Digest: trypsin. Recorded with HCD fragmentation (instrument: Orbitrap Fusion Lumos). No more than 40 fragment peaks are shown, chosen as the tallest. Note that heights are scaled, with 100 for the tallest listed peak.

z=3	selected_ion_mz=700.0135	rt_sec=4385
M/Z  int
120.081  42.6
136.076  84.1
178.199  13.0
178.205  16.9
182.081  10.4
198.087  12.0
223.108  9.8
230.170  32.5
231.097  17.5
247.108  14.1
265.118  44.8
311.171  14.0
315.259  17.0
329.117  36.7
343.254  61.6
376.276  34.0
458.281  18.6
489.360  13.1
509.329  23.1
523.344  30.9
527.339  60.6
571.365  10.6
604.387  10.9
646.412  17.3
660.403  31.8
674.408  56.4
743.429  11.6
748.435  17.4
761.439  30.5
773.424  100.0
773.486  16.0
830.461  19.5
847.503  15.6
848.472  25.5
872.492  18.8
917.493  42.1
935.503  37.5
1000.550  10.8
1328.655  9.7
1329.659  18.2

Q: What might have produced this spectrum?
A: [+229.1629]-LPSFSSSYTELQSIM[+15.9949]Y (very high)

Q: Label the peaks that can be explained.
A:
- 120.081: imm F
- 136.076: imm Y
- 182.081: y(1)
- 230.170: cleaved tag
- 231.097: internal-TE
- 265.118: y(2)-CH4SO
- 315.259: a(1)
- 329.117: y(2)
- 343.254: b(1)
- 509.329: b(3)-H2O
- 527.339: b(3)
- 646.412: a(4)
- 674.408: b(4)
- 743.429: b(5)-H2O
- 761.439: b(5)
- 830.461: b(6)-H2O
- 848.472: b(6)
- 917.493: b(7)-H2O
- 935.503: b(7)
- 1328.655: b(10)

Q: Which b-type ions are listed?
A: b1, b3, b4, b5, b6, b7 and b10.